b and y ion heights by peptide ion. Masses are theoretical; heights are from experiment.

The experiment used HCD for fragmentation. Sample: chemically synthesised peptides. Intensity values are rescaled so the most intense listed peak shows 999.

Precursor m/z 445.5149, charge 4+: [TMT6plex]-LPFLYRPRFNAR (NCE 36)
175.119 120 y1+
246.156 30 y2+
343.254 999 b1+
360.199 40 y3+
360.533 30 y8+++
380.714 150 y6++
424.931 30 b8+++
440.307 70 b2+
447.251 20 y10+++
458.765 10 y7++
479.602 420 y11+++
507.267 70 y4+
511.968 30 b10+++
540.297 50 y8++
587.375 380 b3+
596.839 50 y9++
663.369 20 y5+
670.373 50 y10++
718.899 140 y11++
760.421 10 y6+

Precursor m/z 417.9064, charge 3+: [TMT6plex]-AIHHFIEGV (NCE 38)
118.086 190 y1+
175.108 130 y2+
276.179 40 b3++
301.207 110 b1+
344.708 649 b4++
414.291 290 b2+
418.242 180 b5++
474.784 20 b6++
551.350 999 b3+
688.409 60 b4+

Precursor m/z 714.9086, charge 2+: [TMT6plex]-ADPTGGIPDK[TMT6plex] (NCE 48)
301.207 350 b1+
376.276 559 y1+
416.234 999 b2+
491.303 50 y2+
513.287 30 b3+
588.355 290 y3+
614.335 20 b4+
671.356 60 b5+
728.378 140 b6+
815.482 10 y6+
841.462 10 b7+

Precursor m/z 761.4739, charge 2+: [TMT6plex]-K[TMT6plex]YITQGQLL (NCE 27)
245.186 40 y2+
482.815 30 b4++
546.845 110 b5++
558.325 20 y5+
575.355 60 b6++
587.428 30 b1+
639.385 839 b7++
659.372 30 y6+
695.927 999 b8++
750.491 20 b2+
863.576 50 b3+
964.623 30 b4+
1092.682 20 b5+
1149.703 20 b6+
1277.762 20 b7+

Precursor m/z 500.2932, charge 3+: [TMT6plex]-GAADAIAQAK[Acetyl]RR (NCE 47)
175.119 320 y1+
286.685 30 y4++
287.192 50 b1+
350.714 10 y5++
358.229 100 b2+
386.233 30 y6++
429.266 120 b3+
442.775 20 y7++
478.293 200 y8++
535.807 10 y9++
544.293 999 b4+
571.325 10 y10++
572.363 20 y4+
606.844 20 y11++
615.330 519 b5+
662.880 20 b11++
700.421 40 y5+
728.414 80 b6+
771.458 30 y6+
799.451 50 b7+

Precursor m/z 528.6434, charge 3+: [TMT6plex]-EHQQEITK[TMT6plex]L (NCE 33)
132.102 10 y1+
248.639 30 b2++
312.669 260 b3++
359.213 80 b1+
376.698 470 b4++
441.219 999 b5++
489.360 240 y2+
496.272 460 b2+
497.761 150 b6++
544.829 10 y7++
548.285 30 b7++
590.407 729 y3+
624.330 220 b3+
703.492 330 y4+
752.389 30 b4+
832.534 220 y5+
881.431 60 b5+
960.593 60 y6+

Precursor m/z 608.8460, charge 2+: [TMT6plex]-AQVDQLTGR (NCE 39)
175.119 470 y1+
232.140 140 y2+
301.207 490 b1+
333.188 130 y3+
429.266 539 b2+
446.272 80 y4+
528.334 250 b3+
574.331 999 y5+
643.361 929 b4+
689.358 100 y6+
771.420 430 b5+
788.426 80 y7+
884.504 110 b6+
916.485 100 y8+
985.552 30 b7+

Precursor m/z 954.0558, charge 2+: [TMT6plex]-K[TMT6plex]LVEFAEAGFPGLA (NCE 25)
203.139 40 y2+
260.160 20 y3+
357.213 999 y4+
504.282 90 y5+
561.303 20 y6+
587.428 10 b1+
632.340 20 y7+
638.389 90 b7++
673.908 120 b8++
700.512 10 b2+
702.419 519 b9++
775.953 859 b10++
799.581 30 b3+
824.479 30 b11++
852.990 200 b12++
909.532 220 b13++
928.623 40 b4+
1075.692 30 b5+
1146.729 40 b6+
1275.771 50 b7+
1346.808 70 b8+
1403.830 90 b9+
1550.898 290 b10+

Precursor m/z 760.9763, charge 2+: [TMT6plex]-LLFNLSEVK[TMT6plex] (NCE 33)
343.254 999 b1+
376.276 699 y1+
456.338 869 b2+
475.344 340 y2+
603.407 519 b3+
604.387 230 y3+
691.419 619 y4+
717.450 529 b4+
804.503 360 y5+
830.534 380 b5+
917.566 220 b6+
918.546 569 y6+
1046.608 370 b7+
1065.614 739 y7+
1145.677 290 b8+
1178.698 669 y8+